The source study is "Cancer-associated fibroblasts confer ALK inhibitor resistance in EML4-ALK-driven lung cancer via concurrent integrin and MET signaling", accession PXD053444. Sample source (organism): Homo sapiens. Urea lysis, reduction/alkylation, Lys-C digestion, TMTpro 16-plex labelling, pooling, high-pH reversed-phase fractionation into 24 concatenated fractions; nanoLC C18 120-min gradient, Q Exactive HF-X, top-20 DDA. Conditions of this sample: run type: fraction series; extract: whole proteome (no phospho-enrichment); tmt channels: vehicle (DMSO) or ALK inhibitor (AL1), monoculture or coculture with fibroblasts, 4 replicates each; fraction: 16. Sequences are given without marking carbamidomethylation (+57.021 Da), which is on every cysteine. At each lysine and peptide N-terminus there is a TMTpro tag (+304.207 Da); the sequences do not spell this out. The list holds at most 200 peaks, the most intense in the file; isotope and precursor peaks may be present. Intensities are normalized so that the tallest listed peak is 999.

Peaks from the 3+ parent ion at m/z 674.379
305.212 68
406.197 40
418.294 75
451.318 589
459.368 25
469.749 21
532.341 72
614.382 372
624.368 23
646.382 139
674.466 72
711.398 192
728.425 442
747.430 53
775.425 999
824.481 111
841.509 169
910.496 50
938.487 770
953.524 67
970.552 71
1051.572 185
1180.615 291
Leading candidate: LNNEYLELNYK
Estimated confidence: 0.99
PTMs: only the fixed ones | Chemical formula: C80[13C]14H147N17[15N]4O27 | Source protein: Neprilysin (MME, P08473) | Species: Homo sapiens | Observed mass: 2020.115 Da
Assignments: 775.43 -> b4 | 938.49 -> b5 | 451.32 -> y1 | 728.43 -> y3 | 614.38 -> y2 | 1180.62 -> b7 | 711.40 -> y3-NH3 | 1051.57 -> b6 | 841.51 -> y4 | 646.38 -> b3 | 824.48 -> y4-NH3 | 418.29 -> b1 | 532.34 -> b2 | 970.55 -> y5 | 305.21 -> cleaved tag | 953.52 -> y5-NH3 | 747.43 -> a4 | 910.50 -> a5 | 406.20 -> int. EYL